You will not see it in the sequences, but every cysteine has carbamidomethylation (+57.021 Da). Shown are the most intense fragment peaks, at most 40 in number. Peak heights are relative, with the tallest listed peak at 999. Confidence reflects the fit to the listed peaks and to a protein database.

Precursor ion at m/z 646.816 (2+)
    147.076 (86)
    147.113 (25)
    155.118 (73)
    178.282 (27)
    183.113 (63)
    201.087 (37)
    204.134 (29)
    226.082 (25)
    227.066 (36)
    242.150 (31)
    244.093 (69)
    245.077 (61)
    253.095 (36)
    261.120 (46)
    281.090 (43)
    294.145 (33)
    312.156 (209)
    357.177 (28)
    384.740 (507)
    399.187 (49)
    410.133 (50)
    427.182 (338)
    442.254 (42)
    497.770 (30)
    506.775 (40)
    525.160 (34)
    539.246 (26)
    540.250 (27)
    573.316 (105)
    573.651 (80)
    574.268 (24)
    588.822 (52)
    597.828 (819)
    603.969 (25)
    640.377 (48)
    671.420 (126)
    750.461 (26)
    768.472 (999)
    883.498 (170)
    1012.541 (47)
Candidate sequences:
1. S(ph)LEDPPTRIGK (98%)
Mods: phosphorylation on S1
Cleavages seen: 6 of 10
Protein match: Leucine zipper protein 1 (LUZP1, Q86V48)
Residues: 932-942
Taxon: Homo sapiens
Observed mass: 1291.617 Da
Stretches of unproven order: S1-L2, P6-I9
Fragment assignments: [(768.472, "y7"), (597.828, "p-H3PO4++"), (384.740, "y7++"), (427.182, "b4-H3PO4"), (312.156, "b3-H3PO4"), (883.498, "y8"), (671.420, "y6"), (183.113, "b2-H3PO4"), (245.077, "ED internal"), (410.133, "b3"), (1012.541, "y9"), (281.090, "b2"), (442.254, "y8++"), (506.775, "y9++"), (227.066, "ED-H2O internal"), (253.095, "a2"), (525.160, "b4"), (497.770, "y9-H2O++"), (204.134, "y2"), (750.461, "y7-H2O"), (147.113, "y1")]

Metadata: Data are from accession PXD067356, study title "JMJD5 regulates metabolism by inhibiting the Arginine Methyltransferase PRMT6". Organisms in this study: Homo sapiens and Mus musculus. Recorded for this sample: genotype: JMJD5 catalytically dead mutant. Proteins were subjected to digestion with trypsin. Instrument: Orbitrap Fusion Lumos; fragmentation: HCD.